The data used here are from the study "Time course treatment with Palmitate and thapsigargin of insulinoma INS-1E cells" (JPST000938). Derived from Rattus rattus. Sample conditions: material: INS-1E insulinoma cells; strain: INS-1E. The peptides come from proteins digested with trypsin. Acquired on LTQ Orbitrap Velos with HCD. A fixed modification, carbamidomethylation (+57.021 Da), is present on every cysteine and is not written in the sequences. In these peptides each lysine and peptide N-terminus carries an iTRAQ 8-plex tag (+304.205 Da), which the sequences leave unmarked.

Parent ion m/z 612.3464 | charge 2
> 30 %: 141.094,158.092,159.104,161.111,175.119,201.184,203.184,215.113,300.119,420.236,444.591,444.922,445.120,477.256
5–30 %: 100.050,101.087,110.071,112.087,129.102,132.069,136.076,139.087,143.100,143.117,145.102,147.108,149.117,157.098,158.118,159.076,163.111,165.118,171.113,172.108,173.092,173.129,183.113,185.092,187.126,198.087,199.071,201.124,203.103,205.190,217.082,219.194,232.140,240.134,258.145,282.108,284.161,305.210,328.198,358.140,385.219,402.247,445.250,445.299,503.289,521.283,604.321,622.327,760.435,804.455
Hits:
1. DTTVTGLGR (0.99)
PTMs: only the fixed ones | Chemical formula: C44[13C]7H90N15[15N]O18 | Calculated monoisotopic mass: 1222.6824 Da | Error: -3.4 ppm | Backbone bonds with an ion: 7 of 8 | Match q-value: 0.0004 | Stretches of unproven order: G6-L7
Explained peaks: imm. R-17 at 112.087; y1-17 at 158.092; y1 at 175.119; y2-17 at 215.113; y2 at 232.140; int VTG-18 at 240.134; int VTG at 258.145; cleaved tag at 305.210; y3-17 at 328.198; y4-17 at 385.219; y4 at 402.247; b1 at 420.236; y5 at 503.289; b2 at 521.283; b3-18 at 604.321; b3 at 622.327; y8 at 804.455